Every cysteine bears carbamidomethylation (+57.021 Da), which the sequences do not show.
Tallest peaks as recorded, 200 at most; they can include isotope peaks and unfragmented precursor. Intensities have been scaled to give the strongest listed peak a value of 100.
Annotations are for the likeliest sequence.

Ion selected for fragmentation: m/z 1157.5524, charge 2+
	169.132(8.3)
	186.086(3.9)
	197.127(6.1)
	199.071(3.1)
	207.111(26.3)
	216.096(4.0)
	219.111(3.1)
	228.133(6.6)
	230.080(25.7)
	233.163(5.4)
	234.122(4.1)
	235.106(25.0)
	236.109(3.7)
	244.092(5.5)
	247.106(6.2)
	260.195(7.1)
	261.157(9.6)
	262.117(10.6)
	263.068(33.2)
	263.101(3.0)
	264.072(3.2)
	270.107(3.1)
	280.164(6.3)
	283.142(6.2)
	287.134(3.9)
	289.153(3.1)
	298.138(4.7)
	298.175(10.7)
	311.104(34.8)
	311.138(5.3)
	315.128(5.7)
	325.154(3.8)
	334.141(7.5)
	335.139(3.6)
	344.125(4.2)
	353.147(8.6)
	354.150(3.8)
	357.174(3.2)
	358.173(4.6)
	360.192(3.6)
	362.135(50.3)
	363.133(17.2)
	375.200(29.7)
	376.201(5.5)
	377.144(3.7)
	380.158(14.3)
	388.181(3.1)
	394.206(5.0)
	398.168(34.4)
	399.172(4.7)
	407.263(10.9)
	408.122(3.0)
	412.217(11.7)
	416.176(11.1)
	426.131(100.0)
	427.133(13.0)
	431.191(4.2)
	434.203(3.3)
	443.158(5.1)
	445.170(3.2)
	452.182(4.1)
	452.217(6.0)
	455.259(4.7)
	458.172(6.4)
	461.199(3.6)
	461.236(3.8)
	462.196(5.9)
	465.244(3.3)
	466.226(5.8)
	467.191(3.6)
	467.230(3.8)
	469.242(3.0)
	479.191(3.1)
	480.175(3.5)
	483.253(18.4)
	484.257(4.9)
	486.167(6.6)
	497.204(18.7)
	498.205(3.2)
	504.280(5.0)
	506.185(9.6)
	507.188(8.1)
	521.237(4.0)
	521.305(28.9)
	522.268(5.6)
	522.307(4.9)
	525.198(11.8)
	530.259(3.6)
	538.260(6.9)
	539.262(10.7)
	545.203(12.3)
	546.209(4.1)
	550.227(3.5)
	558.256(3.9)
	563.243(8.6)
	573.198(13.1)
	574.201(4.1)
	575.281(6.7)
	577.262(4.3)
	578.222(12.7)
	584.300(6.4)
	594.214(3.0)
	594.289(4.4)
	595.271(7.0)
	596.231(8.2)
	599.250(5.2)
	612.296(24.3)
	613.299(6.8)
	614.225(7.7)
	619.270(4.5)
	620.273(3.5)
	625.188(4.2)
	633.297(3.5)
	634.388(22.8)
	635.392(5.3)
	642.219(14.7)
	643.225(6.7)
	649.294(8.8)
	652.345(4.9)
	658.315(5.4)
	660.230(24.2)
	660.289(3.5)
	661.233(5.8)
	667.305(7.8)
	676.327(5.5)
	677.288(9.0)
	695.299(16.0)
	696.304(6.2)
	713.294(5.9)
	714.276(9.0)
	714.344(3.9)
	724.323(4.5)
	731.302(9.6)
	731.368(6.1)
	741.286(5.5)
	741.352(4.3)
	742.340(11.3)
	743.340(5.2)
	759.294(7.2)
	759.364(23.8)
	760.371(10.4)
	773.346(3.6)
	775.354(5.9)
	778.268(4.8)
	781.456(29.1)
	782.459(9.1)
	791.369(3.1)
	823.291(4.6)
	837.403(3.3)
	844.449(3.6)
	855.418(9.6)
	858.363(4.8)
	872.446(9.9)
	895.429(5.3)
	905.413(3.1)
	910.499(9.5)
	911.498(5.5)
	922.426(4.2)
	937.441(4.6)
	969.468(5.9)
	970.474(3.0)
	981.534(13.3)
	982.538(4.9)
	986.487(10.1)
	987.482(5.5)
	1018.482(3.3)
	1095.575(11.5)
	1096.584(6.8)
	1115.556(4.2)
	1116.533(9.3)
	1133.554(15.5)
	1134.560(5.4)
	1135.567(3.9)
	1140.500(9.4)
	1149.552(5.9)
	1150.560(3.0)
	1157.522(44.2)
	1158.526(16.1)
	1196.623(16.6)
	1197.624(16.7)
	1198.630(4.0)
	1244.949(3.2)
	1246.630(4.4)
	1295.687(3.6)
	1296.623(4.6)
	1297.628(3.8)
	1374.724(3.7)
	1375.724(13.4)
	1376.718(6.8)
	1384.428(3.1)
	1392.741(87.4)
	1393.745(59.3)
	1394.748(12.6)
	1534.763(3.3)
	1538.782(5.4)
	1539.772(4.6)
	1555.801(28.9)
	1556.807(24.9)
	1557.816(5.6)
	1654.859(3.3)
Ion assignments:
  207.111 a2
  235.106 b2
  236.109 b2 13C
  260.195 y2
  280.164 internal-PVT-H2O
  287.134 internal-TNA
  298.175 internal-PVT
  315.128 internal-NAE
  360.192 internal-VYP
  362.135 internal-M(+15.99)DV
  375.200 internal-FLN
  376.201 internal-FLN 13C
  380.158 b3-H2O
  398.168 b3
  399.172 b3 13C
  407.263 y3
  412.217 internal-PVTN
  416.176 internal-TNAE
  426.131 internal-YM(+15.99)D
  427.133 internal-YM(+15.99)D 13C
  458.172 internal-FYM(+15.99)
  461.236 internal-YPVT
  462.196 internal-NAEF
  483.253 internal-PVTNA
  484.257 internal-PVTNA 13C
  504.280 y4-NH3
  521.305 y4
  522.268 internal-FLNF
  522.307 y4 13C
  525.198 internal-YM(+15.99)DV
  545.203 b4
  546.209 b4 13C
  573.198 internal-FYM(+15.99)D
  574.201 internal-FYM(+15.99)D 13C
  596.231 b5-CH4SO
  612.296 internal-PVTNAE
  613.299 internal-PVTNAE 13C
  634.388 y5
  635.392 y5 13C
  642.219 b5-H2O
  643.225 b5-H2O 13C
  660.230 b5
  661.233 b5 13C
  695.299 b6-CH4SO
  696.304 b6-CH4SO 13C
  731.302 a6
  741.286 b6-H2O
  759.294 b6
  781.456 y6
  782.459 y6 13C
  858.363 b7-CH4SO
  910.499 y7
  911.498 y7 13C
  981.534 y8
  982.538 y8 13C
  1095.575 y9
  1096.584 y9 13C
  1196.623 y10
  1197.624 y10 13C
  1198.630 y10 13C2
  1295.687 y11
  1374.724 y12-H2O
  1375.724 y12-NH3
  1376.718 y12-NH3 13C
  1392.741 y12
  1393.745 y12 13C
  1394.748 y12 13C2
  1538.782 y13-NH3
  1539.772 y13-NH3 13C
  1555.801 y13
  1556.807 y13 13C
  1557.816 y13 13C2
Assignment: SFYM(+15.99)DVYPVTNAEFLNFIK
Reliability: firm
Not ruled out: none close
Modifications: oxidation on M4; Molecular formula: C110H156N22O31S; Error: -5.4 ppm; Explained intensity: 55%; Source protein: Sulfatase-modifying factor enzyme-like domain-containing protein (Fjoh_2417, A5FH73); Position in protein: 49-67; Residues the ladder does not order: S1-F2, I18-K19

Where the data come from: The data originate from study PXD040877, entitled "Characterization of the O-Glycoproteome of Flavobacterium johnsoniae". The material is from Flavobacterium johnsoniae UW101. Sample conditions: strain: UW101; material: soluble fraction; extract: SDS-PAGE gel bands, trypsin digest. Proteins were cut into peptides with trypsin. Instrument used: Orbitrap Fusion Lumos.